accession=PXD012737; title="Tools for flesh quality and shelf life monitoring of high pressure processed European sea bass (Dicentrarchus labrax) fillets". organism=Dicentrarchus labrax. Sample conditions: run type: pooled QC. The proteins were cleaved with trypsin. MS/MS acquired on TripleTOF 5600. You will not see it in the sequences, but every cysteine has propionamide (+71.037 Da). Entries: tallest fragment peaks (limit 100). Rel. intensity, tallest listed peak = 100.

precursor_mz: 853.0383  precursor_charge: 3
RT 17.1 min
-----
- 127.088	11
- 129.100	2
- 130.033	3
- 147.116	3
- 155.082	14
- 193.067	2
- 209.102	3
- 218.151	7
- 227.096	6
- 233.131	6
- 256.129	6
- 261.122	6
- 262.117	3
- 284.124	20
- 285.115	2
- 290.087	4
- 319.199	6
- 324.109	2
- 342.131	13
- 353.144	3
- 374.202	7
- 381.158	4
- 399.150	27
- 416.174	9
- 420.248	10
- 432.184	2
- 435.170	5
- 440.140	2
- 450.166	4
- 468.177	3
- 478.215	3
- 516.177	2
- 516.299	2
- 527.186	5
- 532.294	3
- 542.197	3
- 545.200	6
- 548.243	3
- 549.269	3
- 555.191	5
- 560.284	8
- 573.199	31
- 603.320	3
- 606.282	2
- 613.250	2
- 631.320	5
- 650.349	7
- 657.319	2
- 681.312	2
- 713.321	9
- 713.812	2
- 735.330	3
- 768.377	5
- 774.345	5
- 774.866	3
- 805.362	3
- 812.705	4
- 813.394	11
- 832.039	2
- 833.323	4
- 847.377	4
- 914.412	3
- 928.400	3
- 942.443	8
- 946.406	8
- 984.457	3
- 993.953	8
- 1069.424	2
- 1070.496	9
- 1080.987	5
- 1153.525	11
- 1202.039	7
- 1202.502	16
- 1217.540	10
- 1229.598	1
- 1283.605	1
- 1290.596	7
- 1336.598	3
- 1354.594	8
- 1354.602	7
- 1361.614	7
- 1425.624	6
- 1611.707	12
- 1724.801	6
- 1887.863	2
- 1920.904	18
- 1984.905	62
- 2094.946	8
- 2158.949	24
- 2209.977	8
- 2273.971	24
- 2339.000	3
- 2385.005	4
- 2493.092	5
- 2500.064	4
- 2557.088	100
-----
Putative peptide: GPEDCPYLWAHM[Oxidation]QEYTETTAK
How sure: almost certain
Modified residues: oxidation on M12
Formula: C112H161N27O38S2
Precursor error: -0.3 ppm
Explained intensity: 59%
Bond coverage: 18 of 20
Protein match: Glycogen debranching enzyme (agla, A0A8C4DB78)
Organism: Dicentrarchus labrax
Measured neutral mass: 2556.093 Da
Stretches of unproven order: Y15-E17
Labelled peaks:
- y16, 1984.905
- b5, 573.199
- b4, 399.150
- y17, 2158.949
- y18, 2273.971
- b3, 284.124
- y16-CH4SO, 1920.904
- b2, 155.082
- int. PED, 342.131
- y13, 1611.707
- y7, 813.394
- a2, 127.088
- y4, 420.248
- y10, 1217.540
- y12²⁺, 713.321
- y9, 1070.496
- y11, 1354.594
- int. PYLW, 560.284
- y18-CH4SO, 2209.977
- b8, 946.406
- y8, 942.443
- y11-CH4SO, 1290.596
- y2, 218.151
- y19²⁺, 1202.039
- a5, 545.200
- y3, 319.199
- y12, 1425.624
- int. PY, 261.122
- y14, 1724.801
- a3, 256.129
- int. PY-CO, 233.131
- b5-H2O, 555.191
- int. CPY, 435.170
- y19-H2O, 2385.005
- b7, 833.323
- parent-NH3³⁺, 847.377
- y20, 2500.064
- y1, 147.116
- y11-H2O, 1336.598
- int. AH, 209.102
- b8-H2O, 928.400
- y16-NH3²⁺, 984.457
- int. PEDC, 516.177
- b17²⁺, 1069.424
- y15, 1887.863